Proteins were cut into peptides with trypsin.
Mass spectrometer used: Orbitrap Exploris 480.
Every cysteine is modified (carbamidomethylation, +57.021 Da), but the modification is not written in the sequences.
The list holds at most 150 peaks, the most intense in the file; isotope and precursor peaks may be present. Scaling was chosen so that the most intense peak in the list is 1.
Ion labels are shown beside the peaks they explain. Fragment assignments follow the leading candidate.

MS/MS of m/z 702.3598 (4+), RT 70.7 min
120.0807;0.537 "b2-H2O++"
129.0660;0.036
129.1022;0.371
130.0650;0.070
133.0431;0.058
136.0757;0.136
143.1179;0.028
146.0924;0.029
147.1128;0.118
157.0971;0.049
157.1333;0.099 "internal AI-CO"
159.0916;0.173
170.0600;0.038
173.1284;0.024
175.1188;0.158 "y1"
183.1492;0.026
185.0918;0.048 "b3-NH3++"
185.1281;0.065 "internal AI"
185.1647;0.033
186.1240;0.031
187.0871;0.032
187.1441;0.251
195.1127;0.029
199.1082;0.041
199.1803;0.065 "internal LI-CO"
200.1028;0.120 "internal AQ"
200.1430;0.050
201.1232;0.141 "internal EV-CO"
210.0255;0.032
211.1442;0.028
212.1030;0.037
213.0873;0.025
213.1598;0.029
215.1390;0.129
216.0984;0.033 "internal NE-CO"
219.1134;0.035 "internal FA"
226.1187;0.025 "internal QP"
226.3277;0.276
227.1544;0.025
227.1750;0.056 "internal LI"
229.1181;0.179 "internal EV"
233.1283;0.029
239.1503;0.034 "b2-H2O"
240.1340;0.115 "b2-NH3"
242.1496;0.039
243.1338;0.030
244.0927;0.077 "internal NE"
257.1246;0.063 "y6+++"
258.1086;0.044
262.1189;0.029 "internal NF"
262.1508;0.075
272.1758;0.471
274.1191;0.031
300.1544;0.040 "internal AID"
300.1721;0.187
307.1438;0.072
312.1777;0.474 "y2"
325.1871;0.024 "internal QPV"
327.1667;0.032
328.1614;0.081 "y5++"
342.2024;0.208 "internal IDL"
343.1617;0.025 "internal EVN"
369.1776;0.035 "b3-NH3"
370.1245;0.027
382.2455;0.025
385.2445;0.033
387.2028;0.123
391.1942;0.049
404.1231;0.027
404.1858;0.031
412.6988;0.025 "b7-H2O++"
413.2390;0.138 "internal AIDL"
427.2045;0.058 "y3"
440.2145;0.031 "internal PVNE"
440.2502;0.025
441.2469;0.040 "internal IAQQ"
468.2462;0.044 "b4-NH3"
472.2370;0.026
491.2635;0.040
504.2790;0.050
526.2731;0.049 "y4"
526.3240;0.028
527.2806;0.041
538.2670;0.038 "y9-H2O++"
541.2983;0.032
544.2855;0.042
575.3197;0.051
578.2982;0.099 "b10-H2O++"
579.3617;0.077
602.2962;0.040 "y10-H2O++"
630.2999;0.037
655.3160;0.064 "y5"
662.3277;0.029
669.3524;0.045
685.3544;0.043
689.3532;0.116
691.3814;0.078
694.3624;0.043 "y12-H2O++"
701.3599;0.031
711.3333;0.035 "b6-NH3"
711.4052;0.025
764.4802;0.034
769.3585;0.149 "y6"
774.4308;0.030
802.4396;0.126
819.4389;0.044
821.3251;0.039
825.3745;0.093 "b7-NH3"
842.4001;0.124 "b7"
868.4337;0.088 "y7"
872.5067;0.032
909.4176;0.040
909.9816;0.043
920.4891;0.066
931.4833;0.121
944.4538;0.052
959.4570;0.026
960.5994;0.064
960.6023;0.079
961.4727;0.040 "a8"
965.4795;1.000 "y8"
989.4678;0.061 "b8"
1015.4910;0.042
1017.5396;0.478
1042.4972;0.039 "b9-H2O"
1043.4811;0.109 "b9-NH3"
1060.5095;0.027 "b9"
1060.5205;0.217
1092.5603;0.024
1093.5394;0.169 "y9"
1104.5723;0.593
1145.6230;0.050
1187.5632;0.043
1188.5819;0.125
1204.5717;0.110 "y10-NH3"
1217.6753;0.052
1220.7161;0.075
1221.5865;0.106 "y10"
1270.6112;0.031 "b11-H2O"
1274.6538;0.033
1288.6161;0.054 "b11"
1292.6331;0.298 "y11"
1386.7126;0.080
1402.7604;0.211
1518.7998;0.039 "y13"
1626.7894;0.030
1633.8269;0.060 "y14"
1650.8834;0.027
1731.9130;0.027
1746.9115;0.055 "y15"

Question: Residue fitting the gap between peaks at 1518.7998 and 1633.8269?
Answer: Between the peaks lies a gap of 115.0271, matching aspartate (D), for which the residue mass is 115.0269.

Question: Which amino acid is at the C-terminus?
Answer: Residue: arginine (R).

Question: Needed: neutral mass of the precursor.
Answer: 2805.410 Da, from (m/z − 1.00728) × 4.

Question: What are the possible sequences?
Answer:
#1 QKEVNENFAIDLIAQQPVNEVDHR, secure, 99%
Probable co-eluting peptide: TLQEEINALESR, 2+, precursor 701.86. Ions: b2 = 215.14, y2 = 262.15, y3 = 391.19, b4 = 472.24, y4 = 504.28, y6 = 689.35, y7 = 802.44, y8 = 931.48, y9 = 1060.52, y10 = 1188.58